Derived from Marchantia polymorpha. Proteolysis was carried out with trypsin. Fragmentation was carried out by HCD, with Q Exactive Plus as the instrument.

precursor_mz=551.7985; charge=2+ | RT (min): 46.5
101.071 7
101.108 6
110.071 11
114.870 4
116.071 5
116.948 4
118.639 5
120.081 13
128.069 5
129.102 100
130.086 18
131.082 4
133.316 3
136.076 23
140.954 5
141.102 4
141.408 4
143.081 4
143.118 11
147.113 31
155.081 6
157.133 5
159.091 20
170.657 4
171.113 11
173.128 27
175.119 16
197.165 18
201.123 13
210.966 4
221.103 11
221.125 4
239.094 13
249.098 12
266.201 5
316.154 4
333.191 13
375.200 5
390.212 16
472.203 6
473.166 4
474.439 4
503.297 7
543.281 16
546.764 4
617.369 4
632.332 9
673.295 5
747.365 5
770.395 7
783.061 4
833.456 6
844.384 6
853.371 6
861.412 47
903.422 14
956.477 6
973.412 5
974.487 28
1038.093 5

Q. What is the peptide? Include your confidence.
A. {"KINDELGWK": "99%"}

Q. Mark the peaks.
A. 147.113: y_1; 333.191: y_2; 390.212: y_3; 503.297: y_4; 632.332: y_5; 747.365: y_6; 861.412: y_7; 974.487: y_8; 770.395: b_7; 956.477: b_8; 129.102: y_1-H2O; 130.086: y_1-NH3; 844.384: y_7-NH3; 101.108: a_1; 543.281: precursor-NH3^2; 472.203: int. INDE; 159.091: imm. W

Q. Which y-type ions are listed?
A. y1, y2, y3, y4, y5, y6, y7 and y8.